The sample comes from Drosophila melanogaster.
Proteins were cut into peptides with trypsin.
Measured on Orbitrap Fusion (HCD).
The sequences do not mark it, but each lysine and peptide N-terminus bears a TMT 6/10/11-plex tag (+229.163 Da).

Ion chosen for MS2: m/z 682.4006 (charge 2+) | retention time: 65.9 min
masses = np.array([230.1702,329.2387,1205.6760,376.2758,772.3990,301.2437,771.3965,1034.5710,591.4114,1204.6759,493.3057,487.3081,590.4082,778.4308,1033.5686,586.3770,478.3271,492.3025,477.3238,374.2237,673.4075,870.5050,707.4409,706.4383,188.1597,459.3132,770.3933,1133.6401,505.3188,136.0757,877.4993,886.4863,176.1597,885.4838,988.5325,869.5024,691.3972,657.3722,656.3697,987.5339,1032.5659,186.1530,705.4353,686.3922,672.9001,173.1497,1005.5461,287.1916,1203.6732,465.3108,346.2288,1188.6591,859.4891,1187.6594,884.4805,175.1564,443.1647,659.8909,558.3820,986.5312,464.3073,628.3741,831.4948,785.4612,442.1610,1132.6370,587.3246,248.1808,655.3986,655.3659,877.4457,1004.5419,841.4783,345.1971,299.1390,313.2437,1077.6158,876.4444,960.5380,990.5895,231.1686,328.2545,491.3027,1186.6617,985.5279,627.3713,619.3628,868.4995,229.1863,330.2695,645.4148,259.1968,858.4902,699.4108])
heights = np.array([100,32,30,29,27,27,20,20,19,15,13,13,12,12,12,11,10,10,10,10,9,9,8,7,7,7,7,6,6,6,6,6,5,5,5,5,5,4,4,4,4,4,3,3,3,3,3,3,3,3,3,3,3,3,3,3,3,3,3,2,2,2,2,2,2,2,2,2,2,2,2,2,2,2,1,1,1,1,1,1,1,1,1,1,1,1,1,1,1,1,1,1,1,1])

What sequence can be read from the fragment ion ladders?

Precursor: m/z 682.4006; charge: 2+; neutral mass: 1362.787 Da.

y series from the C-terminal end, starting value H2O + H+ (19.018):
y1 376.2758: +357.2580 = K(+229.16)
y2 505.3188: +129.0430 = E
y3 691.3972: +186.0784 = W
y4 778.4308: +87.0336 = S
y5 877.4993: +99.0685 = V
y6 990.5895: +113.0902 = L/I
y7 1077.6158: +87.0263 = S
Last y ion to whole peptide (MH+): 286.18 = G with the terminal +229.16

The b series is read from the N-terminus and starts from a proton (1.007):
b1 287.1916: +286.1843 = G with the terminal +229.16
b2 374.2237: +87.0321 = S
b3 487.3081: +113.0844 = L/I
b4 586.3770: +99.0689 = V
b5 673.4075: +87.0305 = S
b6 859.4891: +186.0816 = W
b7 988.5325: +129.0434 = E
Taking water and the last b ion from MH+ leaves 357.25 = K(+229.16)

The assignment is GSIVSWEK, and calculation gives its mass as 1362.791 Da. These steps cannot tell L from I.

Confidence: almost certain, 99%
Fragment annotation: 230.1702 = intact tag, 259.1968 = a1, 287.1916 = b1, 346.2288 = a2, 374.2237 = b2, 376.2758 = y1, 459.3132 = a3, 487.3081 = b3, 505.3188 = y2, 558.3820 = a4, 586.3770 = b4, 645.4148 = a5, 655.3986 = b5-18, 673.4075 = b5, 691.3972 = y3, 778.4308 = y4, 831.4948 = a6, 841.4783 = b6-18, 859.4891 = b6, 877.4993 = y5, 960.5380 = a7, 988.5325 = b7, 990.5895 = y6, 1077.6158 = y7